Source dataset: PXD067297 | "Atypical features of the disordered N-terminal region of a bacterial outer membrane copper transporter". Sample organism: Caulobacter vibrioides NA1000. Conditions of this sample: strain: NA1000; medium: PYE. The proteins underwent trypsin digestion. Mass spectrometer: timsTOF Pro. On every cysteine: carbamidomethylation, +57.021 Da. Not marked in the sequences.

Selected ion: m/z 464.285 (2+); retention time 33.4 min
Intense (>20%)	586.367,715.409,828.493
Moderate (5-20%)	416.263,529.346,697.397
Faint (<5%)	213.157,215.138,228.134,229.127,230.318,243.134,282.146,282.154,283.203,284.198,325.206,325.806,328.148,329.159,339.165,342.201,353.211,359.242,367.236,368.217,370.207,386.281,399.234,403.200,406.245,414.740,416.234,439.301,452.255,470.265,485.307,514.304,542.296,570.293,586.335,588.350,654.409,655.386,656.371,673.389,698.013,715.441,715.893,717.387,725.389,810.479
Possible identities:
- VLEGLGLAR - 99%
Modifications: none; Elemental formula: C41H74N12O12; Calculated monoisotopic mass: 926.5549 Da; Explained intensity: 83%; Bonds covered: 6 of 8; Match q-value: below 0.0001; Protein's organism: Caulobacter vibrioides; Neutral mass: 926.555 Da; Stretches of unproven order: L7-R9
Fragment assignments: 213.16 -> b2+ | 215.14 -> LE-CO internal | 228.13 -> GLG internal | 229.13 -> y2-NH3+ | 243.13 -> LE internal | 284.20 -> LGL internal | 342.20 -> b3+ | 359.24 -> y3+ | 399.23 -> y4-NH3+ | 416.26 -> y4+ | 529.35 -> y5+ | 586.37 -> y6+ | 697.40 -> y7-H2O+ | 715.41 -> y7+ | 810.48 -> y8-H2O+ | 828.49 -> y8+